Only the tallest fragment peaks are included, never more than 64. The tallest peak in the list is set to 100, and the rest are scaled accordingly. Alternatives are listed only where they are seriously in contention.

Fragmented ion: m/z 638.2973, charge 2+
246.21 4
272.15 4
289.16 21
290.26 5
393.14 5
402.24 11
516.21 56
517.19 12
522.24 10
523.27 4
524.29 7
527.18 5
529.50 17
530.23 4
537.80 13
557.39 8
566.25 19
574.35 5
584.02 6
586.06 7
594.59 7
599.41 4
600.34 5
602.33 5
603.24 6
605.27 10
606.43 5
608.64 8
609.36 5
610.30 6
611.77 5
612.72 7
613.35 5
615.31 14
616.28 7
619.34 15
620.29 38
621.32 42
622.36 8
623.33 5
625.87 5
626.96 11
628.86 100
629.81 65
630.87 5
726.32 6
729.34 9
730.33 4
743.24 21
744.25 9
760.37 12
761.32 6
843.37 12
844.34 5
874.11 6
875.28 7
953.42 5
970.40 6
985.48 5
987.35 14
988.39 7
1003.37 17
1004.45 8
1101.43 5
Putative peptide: SGQC(cam)NNVNINR
Estimated confidence: confident
Elemental formula: C48H82N20O19S | Share of listed intensity explained: 49% | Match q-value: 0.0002 | Precursor neutral mass: 1274.580 Da
Fragment annotation: 289.16 [y(2)], 402.24 [y(3)], 516.21 [y(4)], 615.31 [y(5)], 729.34 [y(6)], 843.37 [y(7)], 1003.37 [y(8)], 566.25 [y(9)^2], 760.37 [b(7)], 987.35 [b(9)], 1101.43 [b(10)], 272.15 [y(2)-NH3], 743.24 [b(7)-NH3], 970.40 [b(9)-NH3], 628.86 [parent-H2O^2], 517.19 [y(4) M+1], 616.28 [y(5) M+1], 730.33 [y(6) M+1], 744.25 [b(7)-NH3 M+1], 761.32 [b(7) M+1], 844.34 [y(7) M+1], 988.39 [b(9) M+1], 1004.45 [y(8) M+1]

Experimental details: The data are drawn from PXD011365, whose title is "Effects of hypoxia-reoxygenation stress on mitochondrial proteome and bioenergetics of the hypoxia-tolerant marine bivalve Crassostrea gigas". The biological material was derived from Magallana gigas. The sample: material: gill mitochondria; extract: phosphoprotein-enriched mitochondrial proteins. The proteins had been digested by trypsin. Fragments were measured at unit resolution, so match them within 0.5 m/z.